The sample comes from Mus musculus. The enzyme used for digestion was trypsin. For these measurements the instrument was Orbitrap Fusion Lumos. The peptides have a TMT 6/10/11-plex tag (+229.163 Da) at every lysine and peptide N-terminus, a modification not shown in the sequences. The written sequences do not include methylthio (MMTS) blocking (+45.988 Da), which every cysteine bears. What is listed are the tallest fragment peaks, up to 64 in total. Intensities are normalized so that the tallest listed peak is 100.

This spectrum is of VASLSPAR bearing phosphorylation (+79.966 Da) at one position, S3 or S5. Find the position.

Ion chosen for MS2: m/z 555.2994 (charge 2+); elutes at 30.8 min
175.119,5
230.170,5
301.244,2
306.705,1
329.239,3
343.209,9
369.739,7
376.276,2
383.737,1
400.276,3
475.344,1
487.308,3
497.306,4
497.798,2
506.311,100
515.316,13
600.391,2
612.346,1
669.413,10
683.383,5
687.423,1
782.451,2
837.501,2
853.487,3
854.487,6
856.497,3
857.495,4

The modification must be on S5, not on S3, to fit b3 at 487.308 and b4 at 600.391. The modification resides on S5; written in full, VASLS[Phospho]PAR.

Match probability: 99%
Identified fragments: [(175.12, "y1"), (343.21, "y3"), (329.24, "b1"), (400.28, "b2"), (487.31, "b3"), (600.39, "b4"), (612.35, "y6-H3PO4"), (683.38, "y7-H3PO4"), (669.41, "b5-H3PO4"), (837.50, "b7-H3PO4"), (301.24, "a1"), (506.31, "p-H3PO4^2"), (230.17, "whole tag")]